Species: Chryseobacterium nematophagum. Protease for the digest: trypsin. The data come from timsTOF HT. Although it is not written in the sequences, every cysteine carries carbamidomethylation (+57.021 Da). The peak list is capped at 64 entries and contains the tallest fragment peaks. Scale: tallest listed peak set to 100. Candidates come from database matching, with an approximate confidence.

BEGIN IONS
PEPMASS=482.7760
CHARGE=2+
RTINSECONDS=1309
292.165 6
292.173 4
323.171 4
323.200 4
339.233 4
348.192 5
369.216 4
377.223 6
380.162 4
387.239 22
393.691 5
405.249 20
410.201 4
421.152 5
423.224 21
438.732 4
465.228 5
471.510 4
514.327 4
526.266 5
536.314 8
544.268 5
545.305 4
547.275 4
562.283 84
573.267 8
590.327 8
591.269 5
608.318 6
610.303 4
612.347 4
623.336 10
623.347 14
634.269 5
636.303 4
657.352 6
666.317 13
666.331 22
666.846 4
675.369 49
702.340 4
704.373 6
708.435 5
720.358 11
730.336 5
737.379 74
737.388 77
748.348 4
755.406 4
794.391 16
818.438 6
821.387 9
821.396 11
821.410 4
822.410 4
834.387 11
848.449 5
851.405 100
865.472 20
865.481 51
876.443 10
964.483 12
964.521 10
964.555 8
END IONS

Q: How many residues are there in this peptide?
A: 8 residues long.

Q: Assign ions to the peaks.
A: 423.224 y3; 536.314 y4; 623.336 y5; 737.379 y6; 865.481 y7; 818.438 b7; 720.358 y6-NH3; 848.449 y7-NH3; 348.192 internal SLF

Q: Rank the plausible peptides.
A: VKNSLFEK, probability 99%